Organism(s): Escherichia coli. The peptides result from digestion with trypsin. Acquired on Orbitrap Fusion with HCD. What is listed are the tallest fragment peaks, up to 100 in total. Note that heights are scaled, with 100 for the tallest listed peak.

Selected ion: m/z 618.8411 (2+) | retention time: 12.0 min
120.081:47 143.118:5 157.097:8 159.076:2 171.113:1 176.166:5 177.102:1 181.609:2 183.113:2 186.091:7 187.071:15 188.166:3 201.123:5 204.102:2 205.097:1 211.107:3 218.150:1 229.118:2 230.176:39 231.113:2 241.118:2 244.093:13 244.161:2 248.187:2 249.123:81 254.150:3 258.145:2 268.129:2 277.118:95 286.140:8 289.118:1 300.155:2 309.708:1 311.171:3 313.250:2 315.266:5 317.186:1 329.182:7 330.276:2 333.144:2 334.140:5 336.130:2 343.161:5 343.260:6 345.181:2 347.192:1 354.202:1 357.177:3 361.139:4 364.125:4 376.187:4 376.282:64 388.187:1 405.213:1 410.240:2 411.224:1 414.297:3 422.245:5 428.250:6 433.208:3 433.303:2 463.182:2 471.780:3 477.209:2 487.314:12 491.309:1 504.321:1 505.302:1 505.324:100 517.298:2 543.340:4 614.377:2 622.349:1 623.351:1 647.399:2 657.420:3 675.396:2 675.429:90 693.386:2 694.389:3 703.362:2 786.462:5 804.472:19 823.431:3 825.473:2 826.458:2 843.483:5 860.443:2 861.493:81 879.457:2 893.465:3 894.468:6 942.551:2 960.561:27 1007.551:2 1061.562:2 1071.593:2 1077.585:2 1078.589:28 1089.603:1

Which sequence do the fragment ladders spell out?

Precursor m/z 618.8411 at 2+ works out to 1235.668 Da neutral mass.

y ladder from the C-terminus, baseline water + proton = 19.018:
y1 376.282: +357.264 = K(+229.16)
y2 505.324: +129.042 = E
y4 675.429: +170.105 = possibly A + V, or G + L/I (order not shown)
y5 804.472: +129.043 = E
y6 861.493: +57.021 = G
y7 960.561: +99.068 = V
y8 1089.603: +129.042 = E
Taking the last y ion from MH+ leaves 147.07 = F

Start at 1.007 (a proton) and follow the b series from the N-terminus:
b2 277.118: +276.111 = possibly E + F (order not shown)
b3 376.187: +99.069 = V
b4 433.208: +57.021 = G

Result: FEVGE(170.105 Da)EK[TMT6plex], incomplete where a mass is shown.

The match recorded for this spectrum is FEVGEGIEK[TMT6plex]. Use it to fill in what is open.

170.105 = GI (calculated 170.106)
Calculated mass 1235.660 Da; observed 1235.668 Da.

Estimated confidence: very high, 99%
Peak identities:
  376.282 y1
  505.324 y2
  675.429 y4
  804.472 y5
  861.493 y6
  960.561 y7
  1089.603 y8
  277.118 b2
  376.187 b3
  433.208 b4
  487.314 y2-H2O
  657.420 y4-H2O
  786.462 y5-H2O
  843.483 y6-H2O
  422.245 y6-H2O 2+
  942.551 y7-H2O
  471.780 y7-H2O 2+
  1071.593 y8-H2O
  249.123 a2
  405.213 a4
  143.118 internal-GI-CO
  157.097 internal-VG
  159.076 internal-GE-CO
  171.113 internal-GI
  187.071 internal-GE
  201.123 internal-EV-CO
  211.107 internal-EV-H2O
  229.118 internal-EV
  244.093 internal-GEG
  268.129 internal-EVG-H2O
  286.140 internal-EVG
  300.155 internal-EGI
  343.161 internal-VGEG
  357.177 internal-GEGI
  120.081 immonium F